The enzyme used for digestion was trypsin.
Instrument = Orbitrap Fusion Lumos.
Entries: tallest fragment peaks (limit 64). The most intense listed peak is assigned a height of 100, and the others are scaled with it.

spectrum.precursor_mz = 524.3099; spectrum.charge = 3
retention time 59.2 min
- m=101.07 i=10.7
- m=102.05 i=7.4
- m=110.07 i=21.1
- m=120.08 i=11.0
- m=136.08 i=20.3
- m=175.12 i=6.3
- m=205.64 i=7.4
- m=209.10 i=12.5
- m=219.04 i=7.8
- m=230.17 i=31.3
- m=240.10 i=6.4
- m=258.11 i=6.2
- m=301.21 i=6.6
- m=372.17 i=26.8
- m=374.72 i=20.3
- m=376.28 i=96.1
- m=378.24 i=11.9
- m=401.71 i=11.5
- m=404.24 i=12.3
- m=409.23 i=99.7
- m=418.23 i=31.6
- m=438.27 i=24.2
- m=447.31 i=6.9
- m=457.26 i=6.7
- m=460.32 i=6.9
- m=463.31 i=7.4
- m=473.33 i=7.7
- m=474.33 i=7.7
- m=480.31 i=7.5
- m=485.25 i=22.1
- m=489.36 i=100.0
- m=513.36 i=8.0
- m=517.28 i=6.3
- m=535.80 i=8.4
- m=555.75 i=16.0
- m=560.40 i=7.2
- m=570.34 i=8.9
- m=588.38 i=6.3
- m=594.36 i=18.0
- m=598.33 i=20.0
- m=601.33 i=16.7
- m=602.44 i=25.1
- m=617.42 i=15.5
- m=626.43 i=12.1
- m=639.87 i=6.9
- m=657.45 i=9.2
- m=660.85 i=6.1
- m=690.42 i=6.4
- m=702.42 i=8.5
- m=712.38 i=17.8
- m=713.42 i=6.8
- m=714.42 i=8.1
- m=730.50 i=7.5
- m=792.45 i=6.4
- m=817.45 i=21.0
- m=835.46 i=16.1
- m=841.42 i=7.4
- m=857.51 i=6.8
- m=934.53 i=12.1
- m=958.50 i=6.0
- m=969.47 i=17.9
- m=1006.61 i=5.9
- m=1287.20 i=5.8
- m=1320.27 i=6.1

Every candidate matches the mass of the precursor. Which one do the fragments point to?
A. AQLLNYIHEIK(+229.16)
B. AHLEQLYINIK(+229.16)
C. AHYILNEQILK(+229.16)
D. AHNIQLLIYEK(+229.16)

C - AHYILNEQILK(+229.16). The b and y ion matches total 4 for A, 4 for B, 11 for C and 3 for D.

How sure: 99%
Peak annotations: 376.28: y1 | 489.36: y2 | 602.44: y3 | 730.50: y4 | 209.10: b2 | 372.17: b3 | 485.25: b4 | 598.33: b5 | 712.38: b6 | 841.42: b7 | 969.47: b8 | 457.26: a4 | 570.34: a5 | 101.07: immonium Q | 102.05: immonium E | 110.07: immonium H | 136.08: immonium Y | 230.17: intact tag